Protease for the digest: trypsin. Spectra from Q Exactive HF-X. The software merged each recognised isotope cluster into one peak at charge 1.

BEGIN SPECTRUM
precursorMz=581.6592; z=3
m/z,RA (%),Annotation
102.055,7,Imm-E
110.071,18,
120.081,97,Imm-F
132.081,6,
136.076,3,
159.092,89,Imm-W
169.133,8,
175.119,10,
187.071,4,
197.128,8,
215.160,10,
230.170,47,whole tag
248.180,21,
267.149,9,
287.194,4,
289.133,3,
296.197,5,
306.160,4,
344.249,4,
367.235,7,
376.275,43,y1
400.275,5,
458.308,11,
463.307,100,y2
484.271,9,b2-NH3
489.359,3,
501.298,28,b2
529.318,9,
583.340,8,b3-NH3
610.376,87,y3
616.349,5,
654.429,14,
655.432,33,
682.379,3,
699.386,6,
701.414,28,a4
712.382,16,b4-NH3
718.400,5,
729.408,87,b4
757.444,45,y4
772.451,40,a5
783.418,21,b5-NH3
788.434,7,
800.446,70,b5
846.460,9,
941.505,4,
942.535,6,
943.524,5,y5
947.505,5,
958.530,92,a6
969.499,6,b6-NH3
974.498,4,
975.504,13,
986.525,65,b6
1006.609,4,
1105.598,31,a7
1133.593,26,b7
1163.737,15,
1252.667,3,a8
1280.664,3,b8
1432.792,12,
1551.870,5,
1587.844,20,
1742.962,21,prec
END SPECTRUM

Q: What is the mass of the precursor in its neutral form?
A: 1741.956 Da [(m/z − 1.00728) × 3].

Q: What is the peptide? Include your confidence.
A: (tmt)-RDVEAWFFSK(tmt), probability 99%

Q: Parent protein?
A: Keratin, type I cytoskeletal 15 (KRT15, P19012), residues 291 to 300.